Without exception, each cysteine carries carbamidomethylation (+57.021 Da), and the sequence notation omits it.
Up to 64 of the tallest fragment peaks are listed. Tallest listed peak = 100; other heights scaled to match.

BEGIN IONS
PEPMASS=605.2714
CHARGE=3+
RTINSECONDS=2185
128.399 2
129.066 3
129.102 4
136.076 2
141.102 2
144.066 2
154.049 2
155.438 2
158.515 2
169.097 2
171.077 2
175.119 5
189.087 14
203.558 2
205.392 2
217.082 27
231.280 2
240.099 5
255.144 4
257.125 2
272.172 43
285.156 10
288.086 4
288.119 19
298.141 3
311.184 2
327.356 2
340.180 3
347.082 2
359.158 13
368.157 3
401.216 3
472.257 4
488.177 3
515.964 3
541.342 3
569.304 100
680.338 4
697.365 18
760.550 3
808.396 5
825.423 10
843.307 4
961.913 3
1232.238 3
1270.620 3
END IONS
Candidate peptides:
1. SEAAAGDDGSQQQPAEPR (prob. 99%)
Modified residues: none
Monoisotopic mass: 1812.7874 Da
Mass error: +2.7 ppm
Matched intensity: 83%
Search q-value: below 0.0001
Taxon: Mus musculus
Order not fixed by the main ion series: S1-E2, A5-Q11
Ion assignments:
* 129.07 = int AG
* 141.10 = int PA-CO
* 169.10 = int PA
* 175.12 = y(1)
* 189.09 = a(2)
* 217.08 = b(2)
* 255.14 = y(2)-NH3
* 257.13 = int QQ
* 272.17 = y(2)
* 285.16 = y(5) 2+
* 288.12 = b(3)
* 298.14 = int PAE
* 340.18 = y(6)-H2O 2+
* 359.16 = b(4)
* 401.22 = y(3)
* 472.26 = y(4)
* 569.30 = y(5)
* 680.34 = y(6)-NH3
* 697.37 = y(6)
* 808.40 = y(7)-NH3
* 825.42 = y(7)
* 843.31 = b(10)-H2O

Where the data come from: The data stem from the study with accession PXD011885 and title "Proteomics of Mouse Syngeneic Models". This sample is of Mus musculus origin. Recorded for this sample: strain: 4T1; tumor type: breast cancer; extract: membrane-enriched fraction. Cleaved with trypsin. Spectra were recorded on Q Exactive using HCD fragmentation.